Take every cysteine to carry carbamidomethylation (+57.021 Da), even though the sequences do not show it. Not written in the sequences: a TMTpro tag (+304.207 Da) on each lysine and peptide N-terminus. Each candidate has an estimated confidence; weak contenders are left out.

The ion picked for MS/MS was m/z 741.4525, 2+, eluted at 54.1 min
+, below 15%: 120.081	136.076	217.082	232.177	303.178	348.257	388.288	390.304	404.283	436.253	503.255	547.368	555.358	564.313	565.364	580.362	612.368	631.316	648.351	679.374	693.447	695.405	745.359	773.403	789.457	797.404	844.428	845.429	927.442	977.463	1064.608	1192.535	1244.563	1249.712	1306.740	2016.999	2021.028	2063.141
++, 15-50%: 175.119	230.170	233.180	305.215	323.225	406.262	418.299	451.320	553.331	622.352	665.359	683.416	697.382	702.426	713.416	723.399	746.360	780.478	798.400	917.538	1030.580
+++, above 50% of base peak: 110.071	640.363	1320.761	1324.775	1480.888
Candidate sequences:
  LFHSLEK, probability 99%
PTMs: only the fixed ones | Elemental formula: C57[13C]14H114N12[15N]4O17 | Calculated monoisotopic mass: 1480.8899 Da | Precursor error: +0.4 ppm | Intensity explained: 23% | Backbone bonds with an ion: 6 of 6 | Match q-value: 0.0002 | Observed mass: 1480.890 Da | Order not shown by the fragments: none
Fragment matches:
451.320: y1
580.362: y2
693.447: y3
780.478: y4
917.538: y5
1064.608: y6
418.299: b1
565.364: b2
702.426: b3
789.457: b4
390.304: a1
110.071: imm. H
120.081: imm. F
305.215: whole tag

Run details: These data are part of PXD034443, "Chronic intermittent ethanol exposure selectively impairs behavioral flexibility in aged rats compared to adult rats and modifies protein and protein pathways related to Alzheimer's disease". The sample was sourced from Rattus norvegicus. The proteins were cleaved with trypsin. Spectra were acquired on Q Exactive HF.